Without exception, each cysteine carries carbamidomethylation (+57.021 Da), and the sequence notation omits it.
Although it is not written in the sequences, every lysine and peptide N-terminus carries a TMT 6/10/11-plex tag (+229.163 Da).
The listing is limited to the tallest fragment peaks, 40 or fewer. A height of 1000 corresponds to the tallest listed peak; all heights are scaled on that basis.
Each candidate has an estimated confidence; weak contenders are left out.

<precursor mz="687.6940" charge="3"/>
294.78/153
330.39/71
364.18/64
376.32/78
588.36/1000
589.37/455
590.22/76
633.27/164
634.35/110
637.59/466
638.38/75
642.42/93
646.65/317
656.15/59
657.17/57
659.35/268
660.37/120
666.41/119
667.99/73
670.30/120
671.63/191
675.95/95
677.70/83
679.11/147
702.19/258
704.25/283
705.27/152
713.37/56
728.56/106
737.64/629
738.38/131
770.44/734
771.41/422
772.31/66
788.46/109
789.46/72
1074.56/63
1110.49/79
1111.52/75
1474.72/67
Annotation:
y1 +K 376.32
y3 +PD 588.36
y3++ 294.78
y4 +A 659.35
y4++ 330.39
y5 +E 788.46
y9++ 646.65
b4 642.42
b5 +Q 770.44
b8 +PDQ 1110.49
b9++ +Y 637.59
b10++ +E 702.19
b11++ +A 737.64
b11-H2O++ 728.56
y3 13C 589.37
y4 13C 660.37
b5 13C 771.41
y5 13C 789.46
First choice: LNNAQPDQYEAPDK - high
Precursor mass error: +1.0 ppm
Cleavages seen: 7 of 13
Protein match: Transportin-1 (TNPO1, Q92973)
Organism: Homo sapiens
Precursor neutral mass: 2060.060 Da
Specificity: one end was not made by the enzyme
Order not fixed by the main ion series: L1-A4, P6-Q8, P12-D13

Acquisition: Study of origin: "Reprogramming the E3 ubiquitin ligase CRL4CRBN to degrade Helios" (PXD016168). This sample is of Homo sapiens origin. Conditions of this sample: run type: fraction series; strain: Jurkat; material: cells; health: T-cell acute lymphoblastic leukemia cell line; time: 4 hours; tmt channels: vehicle (DMSO) x3, ALV1 1 µM, ALV2 1 µM; fraction: 1. Proteins were cut into peptides with trypsin. Tandem mass spectra were obtained on Orbitrap Fusion Lumos by means of CID fragmentation. MS2 resolution: low (0.5 m/z tolerance).